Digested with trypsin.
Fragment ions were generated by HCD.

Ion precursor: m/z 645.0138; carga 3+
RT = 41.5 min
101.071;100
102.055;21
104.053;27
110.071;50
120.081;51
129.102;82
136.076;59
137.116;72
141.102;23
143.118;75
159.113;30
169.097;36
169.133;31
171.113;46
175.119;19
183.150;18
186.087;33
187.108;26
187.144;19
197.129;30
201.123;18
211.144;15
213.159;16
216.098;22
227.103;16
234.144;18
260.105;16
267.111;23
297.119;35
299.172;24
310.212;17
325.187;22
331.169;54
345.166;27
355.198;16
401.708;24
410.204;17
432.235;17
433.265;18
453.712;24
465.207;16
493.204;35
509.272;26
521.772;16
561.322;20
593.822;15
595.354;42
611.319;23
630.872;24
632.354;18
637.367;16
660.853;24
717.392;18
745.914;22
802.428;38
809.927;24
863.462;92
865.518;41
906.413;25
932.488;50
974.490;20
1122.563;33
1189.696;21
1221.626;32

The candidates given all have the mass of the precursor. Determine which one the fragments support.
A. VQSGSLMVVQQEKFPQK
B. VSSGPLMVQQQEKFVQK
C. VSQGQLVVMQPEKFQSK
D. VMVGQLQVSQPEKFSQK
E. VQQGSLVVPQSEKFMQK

C
Matched b and y ions by option: 2 for A, 1 for B, 12 for C, 5 for D and 5 for E.

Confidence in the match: 99%
Peak assignments:
101.07 immonium Q
102.06 immonium E
104.05 immonium M
120.08 immonium F
129.10 y1-18
159.11 a2
169.10 b2-18
187.11 b2
234.14 y2
299.17 GQL internal
355.20 PEK internal
432.24 y7^2
509.27 y4
611.32 y10^2
637.37 y5
660.85 y11^2
717.39 y12^2
809.93 y14^2
863.46 y7
974.49 y8-17
1122.56 y9
1221.63 y10